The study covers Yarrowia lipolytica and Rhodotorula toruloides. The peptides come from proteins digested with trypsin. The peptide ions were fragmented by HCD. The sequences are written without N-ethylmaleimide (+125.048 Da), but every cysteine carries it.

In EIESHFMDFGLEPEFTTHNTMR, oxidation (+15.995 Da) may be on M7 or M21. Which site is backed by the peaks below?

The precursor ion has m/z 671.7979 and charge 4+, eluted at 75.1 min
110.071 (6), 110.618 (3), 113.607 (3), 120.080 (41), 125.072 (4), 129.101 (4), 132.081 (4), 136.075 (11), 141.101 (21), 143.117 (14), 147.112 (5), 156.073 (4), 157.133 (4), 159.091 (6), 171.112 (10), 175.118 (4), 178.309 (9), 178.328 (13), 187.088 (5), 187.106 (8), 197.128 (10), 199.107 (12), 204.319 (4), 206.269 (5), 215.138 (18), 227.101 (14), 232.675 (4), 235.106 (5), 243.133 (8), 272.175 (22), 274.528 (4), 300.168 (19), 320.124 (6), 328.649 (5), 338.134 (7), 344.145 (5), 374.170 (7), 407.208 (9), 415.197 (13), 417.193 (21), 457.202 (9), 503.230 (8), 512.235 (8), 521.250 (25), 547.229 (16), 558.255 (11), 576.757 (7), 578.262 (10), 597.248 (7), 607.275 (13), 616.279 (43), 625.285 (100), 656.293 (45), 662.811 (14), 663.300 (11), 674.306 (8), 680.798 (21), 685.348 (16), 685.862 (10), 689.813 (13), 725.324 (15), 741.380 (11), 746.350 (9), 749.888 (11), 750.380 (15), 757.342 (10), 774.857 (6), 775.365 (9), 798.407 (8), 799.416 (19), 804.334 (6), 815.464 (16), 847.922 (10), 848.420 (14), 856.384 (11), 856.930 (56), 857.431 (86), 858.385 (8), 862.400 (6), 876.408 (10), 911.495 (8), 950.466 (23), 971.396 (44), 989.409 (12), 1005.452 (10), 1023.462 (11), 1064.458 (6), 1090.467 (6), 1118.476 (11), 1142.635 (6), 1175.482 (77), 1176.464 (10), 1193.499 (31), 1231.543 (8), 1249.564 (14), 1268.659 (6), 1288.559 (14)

y10 3+ at 417.193, y10 2+ at 625.285 and b10 at 1193.499 can be explained by M21 but not by M7. Modification site M21, peptide EIESHFMDFGLEPEFTTHNTM[Oxidation]R.

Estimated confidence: 85%
Alternative assignments: EIESHFMDFGLEPEFTTH[Oxidation]NTMR 15%
Assignments, assuming the first:
110.071  immonium H
120.080  immonium F
143.117  internal GL-CO
171.112  internal GL
175.118  y1
199.107  internal EP-CO
215.138  a2
227.101  internal EP
243.133  b2
320.124  internal DFG
328.649  y5-H2O 2+
374.170  internal PEF
417.193  y10 3+
503.230  y8-H2O 2+
512.235  y8 2+
576.757  y9 2+
578.262  b5-H2O
597.248  b10 2+
616.279  y10-H2O 2+
625.285  y10 2+
656.293  y5-H2O
674.306  y5
680.798  y11-H2O 2+
689.813  y11 2+
725.324  b6-H2O
746.350  y12 2+
757.342  y6-H2O
774.857  y13 2+
775.365  y6
858.385  y7-H2O
876.408  y7
971.396  b8-H2O
989.409  b8
1005.452  y8-H2O
1023.462  y8
1118.476  b9-H2O
1175.482  b10-H2O
1193.499  b10
1231.543  y10-H2O
1249.564  y10
1288.559  b11-H2O